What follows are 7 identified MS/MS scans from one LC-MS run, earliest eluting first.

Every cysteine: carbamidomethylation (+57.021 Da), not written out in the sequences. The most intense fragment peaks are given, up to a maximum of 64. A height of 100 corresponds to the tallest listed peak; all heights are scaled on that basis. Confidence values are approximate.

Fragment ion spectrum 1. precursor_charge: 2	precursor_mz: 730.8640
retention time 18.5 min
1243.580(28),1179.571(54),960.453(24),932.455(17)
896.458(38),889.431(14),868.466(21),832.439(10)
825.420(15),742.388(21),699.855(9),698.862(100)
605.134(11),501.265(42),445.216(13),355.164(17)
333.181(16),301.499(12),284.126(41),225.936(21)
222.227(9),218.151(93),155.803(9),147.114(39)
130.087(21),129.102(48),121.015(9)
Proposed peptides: {"RLTGNAEM[+15.9949]APADAK": "90%"}
Mods: oxidation on M8; Molecular formula: C59H101N19O22S; Order not fixed by the main ion series: R1-E7, P10-A11
Peak identities:
1243.580(28) (b12+),1179.571(54) (unknown),960.453(24) (b9+),932.455(17) (unknown)
896.458(38) (b9-CH4SO+),889.431(14) (b8+),868.466(21) (unknown),832.439(10) (unknown)
825.420(15) (b8-CH4SO+),742.388(21) (b7+),699.855(9) (unknown),698.862(100) (p-CH4SO++)
605.134(11) (unknown),501.265(42) (y5+),445.216(13) (b8++),355.164(17) (internal APAD)
333.181(16) (y3+),301.499(12) (unknown),284.126(41) (internal PAD),225.936(21) (unknown)
222.227(9) (unknown),218.151(93) (y2+),155.803(9) (unknown),147.114(39) (y1+)
130.087(21) (y1-NH3+),129.102(48) (y1-H2O+),121.015(9) (unknown)

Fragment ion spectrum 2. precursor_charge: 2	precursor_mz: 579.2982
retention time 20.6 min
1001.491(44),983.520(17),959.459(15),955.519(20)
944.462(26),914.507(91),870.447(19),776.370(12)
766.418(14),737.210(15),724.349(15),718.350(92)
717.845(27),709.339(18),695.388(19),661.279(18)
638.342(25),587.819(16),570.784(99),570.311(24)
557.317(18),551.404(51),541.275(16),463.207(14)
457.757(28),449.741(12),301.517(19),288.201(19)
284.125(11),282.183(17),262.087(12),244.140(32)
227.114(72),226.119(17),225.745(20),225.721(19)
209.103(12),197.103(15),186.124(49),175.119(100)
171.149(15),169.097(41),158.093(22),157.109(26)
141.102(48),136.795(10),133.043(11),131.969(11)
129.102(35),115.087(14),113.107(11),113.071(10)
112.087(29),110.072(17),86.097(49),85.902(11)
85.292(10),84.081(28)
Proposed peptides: {"RGPAIAEACGR": "99%"}
Mods: only the fixed ones; Molecular formula: C46H80N18O15S; Order not fixed by the main ion series: P3-A4, I5-E7, C9-G10
Peak identities:
1001.491(44) (y10+),983.520(17) (unknown),959.459(15) (unknown),955.519(20) (unknown)
944.462(26) (y9+),914.507(91) (unknown),870.447(19) (unknown),776.370(12) (y7+)
766.418(14) (b8+),737.210(15) (unknown),724.349(15) (unknown),718.350(92) (unknown)
717.845(27) (unknown),709.339(18) (unknown),695.388(19) (b7+),661.279(18) (unknown)
638.342(25) (unknown),587.819(16) (unknown),570.784(99) (p-NH3++),570.311(24) (unknown)
557.317(18) (unknown),551.404(51) (unknown),541.275(16) (unknown),463.207(14) (y4+)
457.757(28) (unknown),449.741(12) (unknown),301.517(19) (unknown),288.201(19) (unknown)
284.125(11) (unknown),282.183(17) (internal PAI),262.087(12) (unknown),244.140(32) (unknown)
227.114(72) (unknown),226.119(17) (internal GPA),225.745(20) (unknown),225.721(19) (unknown)
209.103(12) (unknown),197.103(15) (b2-NH3+),186.124(49) (unknown),175.119(100) (y1+)
171.149(15) (unknown),169.097(41) (unknown),158.093(22) (y1-NH3+),157.109(26) (y1-H2O+)
141.102(48) (unknown),136.795(10) (unknown),133.043(11) (C(cam) immonium),131.969(11) (unknown)
129.102(35) (unknown),115.087(14) (unknown),113.107(11) (unknown),113.071(10) (unknown)
112.087(29) (R-NH3 immonium),110.072(17) (unknown),86.097(49) (L/I immonium),85.902(11) (unknown)
85.292(10) (unknown),84.081(28) (unknown)

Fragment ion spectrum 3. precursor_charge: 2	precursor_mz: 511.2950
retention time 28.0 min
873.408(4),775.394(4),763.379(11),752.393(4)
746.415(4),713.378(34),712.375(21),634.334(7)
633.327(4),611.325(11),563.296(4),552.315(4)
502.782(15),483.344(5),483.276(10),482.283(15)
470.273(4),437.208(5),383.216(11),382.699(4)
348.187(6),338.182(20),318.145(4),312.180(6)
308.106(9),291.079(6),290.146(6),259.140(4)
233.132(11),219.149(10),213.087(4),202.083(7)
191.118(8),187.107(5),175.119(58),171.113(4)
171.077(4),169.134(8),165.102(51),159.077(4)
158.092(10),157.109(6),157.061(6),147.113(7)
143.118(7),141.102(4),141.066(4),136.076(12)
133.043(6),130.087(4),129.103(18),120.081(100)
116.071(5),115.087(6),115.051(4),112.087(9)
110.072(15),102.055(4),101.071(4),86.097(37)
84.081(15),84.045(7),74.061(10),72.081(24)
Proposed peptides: {"RIAEYLTR": "99%"}
Mods: none; Molecular formula: C45H76N14O13; Order not fixed by the main ion series: R1-I2, A3-E4, Y5-L6
Peak identities:
873.408(4) (unknown),775.394(4) (unknown),763.379(11) (unknown),752.393(4) (y6+)
746.415(4) (b6+),713.378(34) (unknown),712.375(21) (unknown),634.334(7) (unknown)
633.327(4) (unknown),611.325(11) (unknown),563.296(4) (unknown),552.315(4) (y4+)
502.782(15) (p-NH3++),483.344(5) (unknown),483.276(10) (unknown),482.283(15) (unknown)
470.273(4) (b4+),437.208(5) (unknown),383.216(11) (unknown),382.699(4) (unknown)
348.187(6) (unknown),338.182(20) (unknown),318.145(4) (unknown),312.180(6) (unknown)
308.106(9) (unknown),291.079(6) (unknown),290.146(6) (unknown),259.140(4) (y2-NH3+)
233.132(11) (unknown),219.149(10) (unknown),213.087(4) (unknown),202.083(7) (unknown)
191.118(8) (unknown),187.107(5) (unknown),175.119(58) (y1+),171.113(4) (unknown)
171.077(4) (unknown),169.134(8) (unknown),165.102(51) (unknown),159.077(4) (unknown)
158.092(10) (y1-NH3+),157.109(6) (y1-H2O+),157.061(6) (unknown),147.113(7) (unknown)
143.118(7) (unknown),141.102(4) (unknown),141.066(4) (unknown),136.076(12) (Y immonium)
133.043(6) (unknown),130.087(4) (unknown),129.103(18) (unknown),120.081(100) (unknown)
116.071(5) (unknown),115.087(6) (unknown),115.051(4) (unknown),112.087(9) (R-NH3 immonium)
110.072(15) (unknown),102.055(4) (E immonium),101.071(4) (unknown),86.097(37) (L/I immonium)
84.081(15) (unknown),84.045(7) (E-H2O immonium),74.061(10) (T immonium),72.081(24) (unknown)

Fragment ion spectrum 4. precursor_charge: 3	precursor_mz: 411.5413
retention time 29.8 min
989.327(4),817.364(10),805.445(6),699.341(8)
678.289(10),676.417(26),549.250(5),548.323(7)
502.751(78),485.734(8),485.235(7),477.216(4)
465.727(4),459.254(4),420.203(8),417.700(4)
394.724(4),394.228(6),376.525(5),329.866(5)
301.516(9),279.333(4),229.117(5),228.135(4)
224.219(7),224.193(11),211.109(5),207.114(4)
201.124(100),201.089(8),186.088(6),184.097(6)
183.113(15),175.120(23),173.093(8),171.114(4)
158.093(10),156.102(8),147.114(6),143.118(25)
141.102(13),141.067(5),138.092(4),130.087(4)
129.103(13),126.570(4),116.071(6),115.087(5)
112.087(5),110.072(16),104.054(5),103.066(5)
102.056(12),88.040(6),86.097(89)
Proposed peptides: {"DLGLREENMR": "99%"}
Mods: none; Molecular formula: C49H85N17O18S; Order not fixed by the main ion series: D1-L2, G3-L4, N8-M9
Peak identities:
989.327(4) (unknown),817.364(10) (y6-NH3+),805.445(6) (unknown),699.341(8) (unknown)
678.289(10) (y5+),676.417(26) (unknown),549.250(5) (y4+),548.323(7) (unknown)
502.751(78) (y8++),485.734(8) (unknown),485.235(7) (unknown),477.216(4) (unknown)
465.727(4) (y7-NH3++),459.254(4) (unknown),420.203(8) (y3+),417.700(4) (y6++)
394.724(4) (unknown),394.228(6) (unknown),376.525(5) (unknown),329.866(5) (unknown)
301.516(9) (unknown),279.333(4) (unknown),229.117(5) (b2+),228.135(4) (unknown)
224.219(7) (unknown),224.193(11) (unknown),211.109(5) (b2-H2O+),207.114(4) (unknown)
201.124(100) (a2+),201.089(8) (unknown),186.088(6) (unknown),184.097(6) (unknown)
183.113(15) (unknown),175.120(23) (y1+),173.093(8) (unknown),171.114(4) (internal LG)
158.093(10) (y1-NH3+),156.102(8) (unknown),147.114(6) (unknown),143.118(25) (internal LG-CO)
141.102(13) (unknown),141.067(5) (unknown),138.092(4) (unknown),130.087(4) (unknown)
129.103(13) (unknown),126.570(4) (unknown),116.071(6) (unknown),115.087(5) (unknown)
112.087(5) (R-NH3 immonium),110.072(16) (unknown),104.054(5) (M immonium),103.066(5) (unknown)
102.056(12) (E immonium),88.040(6) (a1+),86.097(89) (L/I immonium)

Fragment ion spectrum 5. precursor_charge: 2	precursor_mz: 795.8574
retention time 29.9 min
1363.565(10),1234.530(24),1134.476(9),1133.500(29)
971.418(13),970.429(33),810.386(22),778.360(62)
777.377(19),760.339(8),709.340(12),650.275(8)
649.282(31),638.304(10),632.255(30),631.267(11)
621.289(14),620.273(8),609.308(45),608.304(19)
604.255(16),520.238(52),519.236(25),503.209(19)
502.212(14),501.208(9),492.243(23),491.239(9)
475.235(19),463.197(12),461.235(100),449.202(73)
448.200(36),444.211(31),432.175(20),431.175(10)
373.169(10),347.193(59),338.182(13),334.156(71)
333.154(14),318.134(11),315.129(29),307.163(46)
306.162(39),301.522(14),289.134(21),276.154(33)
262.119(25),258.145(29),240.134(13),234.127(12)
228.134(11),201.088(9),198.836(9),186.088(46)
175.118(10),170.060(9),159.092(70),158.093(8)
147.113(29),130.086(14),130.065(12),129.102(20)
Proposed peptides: {"AGVETYCTAYHYR": "90%"}
Mods: only the fixed ones; Molecular formula: C70H99N19O22S; Order not fixed by the main ion series: G2-V3
Peak identities:
1363.565(10) (y10+),1234.530(24) (y9+),1134.476(9) (unknown),1133.500(29) (y8+)
971.418(13) (unknown),970.429(33) (y7+),810.386(22) (y6+),778.360(62) (unknown)
777.377(19) (unknown),760.339(8) (y12++),709.340(12) (y5+),650.275(8) (unknown)
649.282(31) (unknown),638.304(10) (y4+),632.255(30) (unknown),631.267(11) (unknown)
621.289(14) (b6+),620.273(8) (unknown),609.308(45) (unknown),608.304(19) (unknown)
604.255(16) (unknown),520.238(52) (unknown),519.236(25) (unknown),503.209(19) (unknown)
502.212(14) (unknown),501.208(9) (unknown),492.243(23) (unknown),491.239(9) (unknown)
475.235(19) (y3+),463.197(12) (unknown),461.235(100) (unknown),449.202(73) (unknown)
448.200(36) (unknown),444.211(31) (unknown),432.175(20) (unknown),431.175(10) (unknown)
373.169(10) (unknown),347.193(59) (unknown),338.182(13) (y2+),334.156(71) (unknown)
333.154(14) (unknown),318.134(11) (unknown),315.129(29) (unknown),307.163(46) (unknown)
306.162(39) (unknown),301.522(14) (unknown),289.134(21) (unknown),276.154(33) (unknown)
262.119(25) (unknown),258.145(29) (unknown),240.134(13) (unknown),234.127(12) (unknown)
228.134(11) (b3+),201.088(9) (unknown),198.836(9) (unknown),186.088(46) (unknown)
175.118(10) (y1+),170.060(9) (unknown),159.092(70) (unknown),158.093(8) (y1-NH3+)
147.113(29) (unknown),130.086(14) (unknown),130.065(12) (unknown),129.102(20) (unknown)

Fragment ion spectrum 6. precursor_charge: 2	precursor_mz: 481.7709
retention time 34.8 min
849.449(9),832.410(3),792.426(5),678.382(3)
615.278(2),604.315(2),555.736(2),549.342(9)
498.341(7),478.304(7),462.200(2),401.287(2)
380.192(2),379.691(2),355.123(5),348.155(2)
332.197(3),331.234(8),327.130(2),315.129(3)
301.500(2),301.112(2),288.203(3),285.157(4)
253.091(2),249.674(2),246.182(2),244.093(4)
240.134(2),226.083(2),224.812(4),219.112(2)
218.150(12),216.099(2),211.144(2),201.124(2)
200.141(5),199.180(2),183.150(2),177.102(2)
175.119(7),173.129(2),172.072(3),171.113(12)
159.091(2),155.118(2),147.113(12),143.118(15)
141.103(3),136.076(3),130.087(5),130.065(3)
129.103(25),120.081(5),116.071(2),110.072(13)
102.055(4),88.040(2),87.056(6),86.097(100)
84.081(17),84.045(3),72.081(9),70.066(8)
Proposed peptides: {"LGNEAFLAK": "99%"}
Mods: none; Molecular formula: C44H71N11O13; Order not fixed by the main ion series: none
Peak identities:
849.449(9) (y8+),832.410(3) (y8-NH3+),792.426(5) (y7+),678.382(3) (y6+)
615.278(2) (b6-NH3+),604.315(2) (unknown),555.736(2) (unknown),549.342(9) (y5+)
498.341(7) (unknown),478.304(7) (y4+),462.200(2) (internal NEAF),401.287(2) (unknown)
380.192(2) (unknown),379.691(2) (unknown),355.123(5) (unknown),348.155(2) (internal EAF)
332.197(3) (internal AFL),331.234(8) (y3+),327.130(2) (unknown),315.129(3) (internal NEA)
301.500(2) (unknown),301.112(2) (internal GNE),288.203(3) (unknown),285.157(4) (b3+)
253.091(2) (unknown),249.674(2) (unknown),246.182(2) (unknown),244.093(4) (internal NE)
240.134(2) (unknown),226.083(2) (internal NE-H2O),224.812(4) (unknown),219.112(2) (internal AF)
218.150(12) (y2+),216.099(2) (internal NE-CO),211.144(2) (unknown),201.124(2) (y2-NH3+)
200.141(5) (y2-H2O+),199.180(2) (unknown),183.150(2) (unknown),177.102(2) (unknown)
175.119(7) (unknown),173.129(2) (unknown),172.072(3) (internal GN),171.113(12) (b2+)
159.091(2) (unknown),155.118(2) (unknown),147.113(12) (y1+),143.118(15) (a2+)
141.103(3) (unknown),136.076(3) (unknown),130.087(5) (y1-NH3+),130.065(3) (unknown)
129.103(25) (y1-H2O+),120.081(5) (F immonium),116.071(2) (unknown),110.072(13) (unknown)
102.055(4) (E immonium),88.040(2) (unknown),87.056(6) (N immonium),86.097(100) (L/I immonium)
84.081(17) (K-NH3 immonium),84.045(3) (E-H2O immonium),72.081(9) (unknown),70.066(8) (unknown)

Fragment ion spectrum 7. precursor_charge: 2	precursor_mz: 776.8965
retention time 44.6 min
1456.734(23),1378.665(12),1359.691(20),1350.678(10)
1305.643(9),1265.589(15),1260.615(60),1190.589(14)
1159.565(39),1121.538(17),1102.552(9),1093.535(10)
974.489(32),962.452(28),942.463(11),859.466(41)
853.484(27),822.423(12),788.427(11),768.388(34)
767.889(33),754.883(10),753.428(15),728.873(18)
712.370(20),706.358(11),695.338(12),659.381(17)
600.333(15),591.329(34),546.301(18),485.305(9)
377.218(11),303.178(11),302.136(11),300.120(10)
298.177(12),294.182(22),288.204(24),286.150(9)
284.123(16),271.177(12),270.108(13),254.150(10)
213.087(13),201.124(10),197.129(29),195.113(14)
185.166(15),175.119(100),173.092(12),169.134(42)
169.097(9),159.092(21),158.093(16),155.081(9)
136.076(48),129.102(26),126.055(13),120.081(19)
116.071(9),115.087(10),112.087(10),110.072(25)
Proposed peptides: {"ETALFREDMTALR": "99%"}
Mods: none; Molecular formula: C66H109N19O22S; Order not fixed by the main ion series: T2-A3, L4-E7, M9-A11
Peak identities:
1456.734(23) (unknown),1378.665(12) (b12+),1359.691(20) (unknown),1350.678(10) (a12+)
1305.643(9) (unknown),1265.589(15) (b11+),1260.615(60) (unknown),1190.589(14) (unknown)
1159.565(39) (unknown),1121.538(17) (y9-NH3+),1102.552(9) (unknown),1093.535(10) (unknown)
974.489(32) (y8-NH3+),962.452(28) (b8+),942.463(11) (unknown),859.466(41) (unknown)
853.484(27) (unknown),822.423(12) (unknown),788.427(11) (unknown),768.388(34) (p-NH3++)
767.889(33) (p-H2O++),754.883(10) (unknown),753.428(15) (unknown),728.873(18) (unknown)
712.370(20) (y12++),706.358(11) (y6+),695.338(12) (unknown),659.381(17) (unknown)
600.333(15) (unknown),591.329(34) (y5+),546.301(18) (internal LFRE),485.305(9) (unknown)
377.218(11) (unknown),303.178(11) (unknown),302.136(11) (b3+),300.120(10) (unknown)
298.177(12) (unknown),294.182(22) (unknown),288.204(24) (y2+),286.150(9) (unknown)
284.123(16) (b3-H2O+),271.177(12) (y2-NH3+),270.108(13) (unknown),254.150(10) (unknown)
213.087(13) (b2-H2O+),201.124(10) (unknown),197.129(29) (unknown),195.113(14) (unknown)
185.166(15) (unknown),175.119(100) (y1+),173.092(12) (unknown),169.134(42) (unknown)
169.097(9) (unknown),159.092(21) (unknown),158.093(16) (y1-NH3+),155.081(9) (unknown)
136.076(48) (unknown),129.102(26) (unknown),126.055(13) (unknown),120.081(19) (F immonium)
116.071(9) (unknown),115.087(10) (unknown),112.087(10) (R-NH3 immonium),110.072(25) (unknown)

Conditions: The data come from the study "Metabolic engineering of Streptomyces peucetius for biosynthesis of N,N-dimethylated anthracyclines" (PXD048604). The specimen is from Streptomyces peucetius subsp. caesius. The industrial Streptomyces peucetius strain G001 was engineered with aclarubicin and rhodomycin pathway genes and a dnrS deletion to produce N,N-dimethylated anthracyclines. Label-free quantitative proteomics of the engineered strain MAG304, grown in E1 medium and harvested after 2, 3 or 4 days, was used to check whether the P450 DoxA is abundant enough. Protease for the digest: trypsin. How were the spectra acquired? On Q Exactive HF, using HCD.